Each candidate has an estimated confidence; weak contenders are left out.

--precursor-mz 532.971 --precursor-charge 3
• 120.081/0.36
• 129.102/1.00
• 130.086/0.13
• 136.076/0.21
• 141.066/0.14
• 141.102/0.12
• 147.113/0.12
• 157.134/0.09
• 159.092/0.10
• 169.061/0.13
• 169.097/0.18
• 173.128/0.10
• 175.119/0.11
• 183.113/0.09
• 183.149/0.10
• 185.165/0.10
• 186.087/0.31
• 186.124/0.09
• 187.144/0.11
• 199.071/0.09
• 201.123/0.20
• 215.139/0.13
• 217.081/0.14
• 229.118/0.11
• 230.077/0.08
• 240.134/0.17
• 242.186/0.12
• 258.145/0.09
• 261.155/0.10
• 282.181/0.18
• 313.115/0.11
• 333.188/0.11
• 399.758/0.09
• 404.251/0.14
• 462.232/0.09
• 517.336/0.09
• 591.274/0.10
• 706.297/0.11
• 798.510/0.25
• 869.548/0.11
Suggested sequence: ANVNDTIAPALIKEK - 90%
Explained intensity: 45%; Backbone bonds with an ion: 6 of 14; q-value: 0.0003; From protein: Enolase (ENO, Q9HDT3); Peptide ends: one end was not made by the enzyme; Stretches of unproven order: A1-N2, V3-I7, P9-L11, K13-E14
Peaks accounted for: 129.102 y1-H2O, 186.087 b2, 798.510 y7, 282.181 IAP internal, 240.134 APA internal, 404.251 y3, 130.086 y1-NH3, 169.061 b2-NH3, 147.113 y1, 869.548 y8, 517.336 y4, 399.758 y7^2, 258.145 y2-H2O

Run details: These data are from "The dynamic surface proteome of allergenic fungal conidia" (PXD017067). The study profiles surface-exposed and secreted proteins of allergenic fungal conidia by trypsin shaving, comparing the Aspergillus fumigatus surface proteome across growth temperatures and germination stages, and extends the comparison to Alternaria alternata, Penicillium rubens and Cladosporium herbarum. The sample: organism: Alternaria alternata; material: resting conidia. Proteins were proteolysed with trypsin. Acquired on Q Exactive.